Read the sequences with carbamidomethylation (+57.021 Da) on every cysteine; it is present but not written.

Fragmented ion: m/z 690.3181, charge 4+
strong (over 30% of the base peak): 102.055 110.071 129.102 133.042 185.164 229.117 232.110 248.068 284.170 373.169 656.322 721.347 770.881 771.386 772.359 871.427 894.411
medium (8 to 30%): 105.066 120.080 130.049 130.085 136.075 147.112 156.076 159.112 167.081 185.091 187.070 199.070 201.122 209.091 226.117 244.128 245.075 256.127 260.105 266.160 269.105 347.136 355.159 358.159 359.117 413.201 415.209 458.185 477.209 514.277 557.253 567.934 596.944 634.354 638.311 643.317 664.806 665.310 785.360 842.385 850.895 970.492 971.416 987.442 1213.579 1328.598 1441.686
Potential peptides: {"DKEPSVEGESCVIDENVVEEVMHK": 0.99}
PTMs: only the fixed ones; Formula: C114H184N30O45S2; Monoisotopic mass: 2757.2473 Da; Matched intensity: 85%; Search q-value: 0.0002; Precursor neutral mass: 2757.243 Da; Order not fixed by the main ion series: D1-K2, P4-S5, E15-N16
Fragment ions:
| m/z | ion |
|---|---|
| 147.112 | y1 |
| 284.170 | y2 |
| 415.209 | y3 |
| 514.277 | y4 |
| 643.317 | y5 |
| 772.359 | y6 |
| 871.427 | y7 |
| 970.492 | y8 |
| 1213.579 | y10 |
| 1328.598 | y11 |
| 664.806 | y11 2+ |
| 1441.686 | y12 |
| 721.347 | y12 2+ |
| 770.881 | y13 2+ |
| 850.895 | y14 2+ |
| 894.411 | y15 2+ |
| 987.442 | y17 2+ |
| 244.128 | b2 |
| 373.169 | b3 |
| 557.253 | b5 |
| 656.322 | b6 |
| 785.360 | b7 |
| 842.385 | b8 |
| 971.416 | b9 |
| 129.102 | y1-H2O |
| 130.085 | y1-NH3 |
| 266.160 | y2-H2O |
| 226.117 | b2-H2O |
| 355.159 | b3-H2O |
| 638.311 | b6-H2O |
| 477.209 | b9-H2O 2+ |
| 167.081 | internal PS-H2O |
| 185.091 | internal PS |
| 187.070 | internal EG |
| 201.122 | internal VE-CO |
| 229.117 | internal VE |
| 232.110 | internal CV-CO |
| 245.075 | internal DE |
| 248.068 | internal SC |
| 260.105 | internal CV |
| 269.105 | internal MH |
| 347.136 | internal SCV |
| 358.159 | internal IDE |
| 359.117 | internal DEN |
| 413.201 | internal EPSV |
| 458.185 | internal DENV |
| 102.055 | E immonium |
| 110.071 | H immonium |
| 133.042 | C(cam) immonium |
| 665.310 | y11 2+ M+1 |
| 771.386 | y13 2+ M+1 |

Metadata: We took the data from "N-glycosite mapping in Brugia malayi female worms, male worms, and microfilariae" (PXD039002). The origin of the sample is Brugia malayi. Sample details: material: whole worms; time: adult male; treatment: PNGase F deglycosylation in 18O water; extract: total tryptic peptides (no enrichment). The peptides come from proteins digested with trypsin. Instrument: Q Exactive.